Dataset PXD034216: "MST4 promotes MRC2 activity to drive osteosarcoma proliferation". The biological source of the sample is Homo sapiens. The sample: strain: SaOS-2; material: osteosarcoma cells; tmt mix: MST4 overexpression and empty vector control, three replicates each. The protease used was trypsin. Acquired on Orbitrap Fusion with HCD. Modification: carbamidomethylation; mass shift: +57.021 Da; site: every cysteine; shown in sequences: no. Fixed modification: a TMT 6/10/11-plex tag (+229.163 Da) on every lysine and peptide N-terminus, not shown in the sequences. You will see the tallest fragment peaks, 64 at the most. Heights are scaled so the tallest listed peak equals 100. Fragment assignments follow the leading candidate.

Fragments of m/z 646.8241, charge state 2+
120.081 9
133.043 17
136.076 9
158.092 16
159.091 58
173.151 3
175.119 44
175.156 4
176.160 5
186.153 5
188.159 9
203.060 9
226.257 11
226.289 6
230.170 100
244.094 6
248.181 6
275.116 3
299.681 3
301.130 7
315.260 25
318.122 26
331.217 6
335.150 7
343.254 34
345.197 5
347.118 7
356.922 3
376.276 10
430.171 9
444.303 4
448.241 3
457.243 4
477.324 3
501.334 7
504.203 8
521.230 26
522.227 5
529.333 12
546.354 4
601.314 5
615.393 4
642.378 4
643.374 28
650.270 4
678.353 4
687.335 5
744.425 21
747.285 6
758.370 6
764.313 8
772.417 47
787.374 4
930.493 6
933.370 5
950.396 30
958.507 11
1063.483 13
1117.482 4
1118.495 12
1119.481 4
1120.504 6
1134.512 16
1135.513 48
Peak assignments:
y1 +R: 175.12
y2 +C: 335.15
y3 +W: 521.23
y4 +E: 650.27
y5 +N: 764.31
y6 +W: 950.40
b1 +L: 343.25
b2 +W: 529.33
b3 +N: 643.37
b4 +E: 772.42
y1-17: 158.09
y2-17: 318.12
y3-17: 504.20
y5-17: 747.29
y6-17: 933.37
a1: 315.26
a2: 501.33
a4: 744.43
internal NE: 244.09
internal WN: 301.13
internal WC: 347.12
internal WNE: 430.17
imm(C(cam)): 133.04
imm(W): 159.09
tag ion: 230.17
Best match: LWNEWCR
Confidence in the match: high
Other contenders: none found
PTMs: only the fixed ones
Monoisotopic mass: 1291.6335 Da
Precursor mass error: +0.1 ppm
Matched intensity: 66%
Bond coverage: 6 of 6
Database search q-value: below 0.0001
Species: Homo sapiens
Measured neutral mass: 1291.634 Da